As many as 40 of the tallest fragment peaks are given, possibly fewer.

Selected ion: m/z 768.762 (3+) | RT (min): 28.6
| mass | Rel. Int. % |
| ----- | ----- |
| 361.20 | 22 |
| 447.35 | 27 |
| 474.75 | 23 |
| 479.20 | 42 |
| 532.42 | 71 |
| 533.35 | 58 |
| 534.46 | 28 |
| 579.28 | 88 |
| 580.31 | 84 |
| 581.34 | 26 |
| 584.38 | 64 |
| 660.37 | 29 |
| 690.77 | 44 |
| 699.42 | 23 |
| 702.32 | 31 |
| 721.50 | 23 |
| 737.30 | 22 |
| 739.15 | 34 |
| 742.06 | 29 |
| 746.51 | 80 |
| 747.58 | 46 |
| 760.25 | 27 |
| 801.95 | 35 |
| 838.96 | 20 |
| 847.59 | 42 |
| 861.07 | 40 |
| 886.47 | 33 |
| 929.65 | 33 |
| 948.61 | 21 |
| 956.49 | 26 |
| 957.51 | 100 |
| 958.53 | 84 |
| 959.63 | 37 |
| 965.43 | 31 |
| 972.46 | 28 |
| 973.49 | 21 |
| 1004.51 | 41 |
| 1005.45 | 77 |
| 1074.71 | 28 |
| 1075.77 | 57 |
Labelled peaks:
mz,ion
447.35,y2 +AK[TMT6plex]
584.38,y3 +H
721.50,y4 +H
361.20,y4(2+)
948.61,y7 +GGL
474.75,y7(2+)
660.37,y10(2+) +NWA
801.95,y13(2+) +IAV
702.32,b4
886.47,b6 +IA
861.07,b14(2+)
929.65,b15(2+) +H
965.43,b16(2+) +A
956.49,b16-NH3(2+) or b16-H2O(2+)
Assignment: [TMT6plex]-QQTDIAVNWAGGLHHAK[TMT6plex] (prob. 0.99)
PTMs: a TMT 6/10/11-plex tag on the N-terminus and a TMT 6/10/11-plex tag on K17
Elemental formula: C97[13C]8H164N28[15N]2O28
Calculated monoisotopic mass: 2303.2540 Da
Intensity explained: 26%
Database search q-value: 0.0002
Measured neutral mass: 2303.264 Da
Order not fixed by the main ion series: Q1-D4, I5-A6, N8-A10, G11-L13

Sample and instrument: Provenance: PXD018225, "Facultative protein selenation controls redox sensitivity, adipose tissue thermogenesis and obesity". The sample was sourced from Mus musculus. Digestion of the proteins employed trypsin. Note that the data were acquired on LTQ Orbitrap Velos with CID fragmentation. Expect fragment mass errors of up to 0.5 m/z.